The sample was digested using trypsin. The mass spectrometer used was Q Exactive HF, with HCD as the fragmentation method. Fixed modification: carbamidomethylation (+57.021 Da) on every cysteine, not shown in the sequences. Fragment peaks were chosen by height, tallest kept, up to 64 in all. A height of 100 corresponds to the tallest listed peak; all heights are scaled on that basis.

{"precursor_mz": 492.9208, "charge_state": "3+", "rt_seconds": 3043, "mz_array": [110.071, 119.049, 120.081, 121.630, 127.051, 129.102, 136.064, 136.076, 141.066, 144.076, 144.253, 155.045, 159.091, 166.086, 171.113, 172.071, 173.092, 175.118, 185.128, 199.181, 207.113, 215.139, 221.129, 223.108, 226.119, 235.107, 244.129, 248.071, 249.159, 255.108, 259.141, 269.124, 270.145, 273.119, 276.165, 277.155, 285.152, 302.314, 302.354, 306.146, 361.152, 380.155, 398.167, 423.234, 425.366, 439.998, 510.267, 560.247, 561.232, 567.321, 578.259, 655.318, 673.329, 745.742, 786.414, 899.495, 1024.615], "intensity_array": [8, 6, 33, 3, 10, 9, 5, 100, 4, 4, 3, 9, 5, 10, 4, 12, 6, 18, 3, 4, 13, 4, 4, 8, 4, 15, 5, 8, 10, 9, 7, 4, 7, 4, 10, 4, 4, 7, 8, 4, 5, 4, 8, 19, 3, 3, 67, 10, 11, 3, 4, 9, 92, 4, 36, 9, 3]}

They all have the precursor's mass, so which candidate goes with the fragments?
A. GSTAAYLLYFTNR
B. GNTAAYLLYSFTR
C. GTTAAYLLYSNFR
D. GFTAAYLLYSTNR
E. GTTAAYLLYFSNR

GNTAAYLLYSFTR, labeled B. The b and y ions that match come to 1 for A, 10 for B, 1 for C, 2 for D and 1 for E.

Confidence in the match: near certain, 99%
What each peak is:
Imm-F 120.08
Imm-Y 136.08
a2 144.08
b2-NH3 155.05
b2 172.07
int(TA) 173.09
y1 175.12
int(AY-CO) 207.11
int(TAA-H2O) 226.12
int(AY) 235.11
int(TAA) 244.13
int(YL-CO) 249.16
b3-H2O 255.11
y2-NH3 259.14
b3 273.12
y2 276.17
int(YL) 277.16
int(AAY) 306.15
b5-NH3 398.17
y3 423.23
y4 510.27
b6-H2O 560.25
b6-NH3 561.23
b6 578.26
y5-H2O 655.32
y5 673.33
y6 786.41
y7 899.50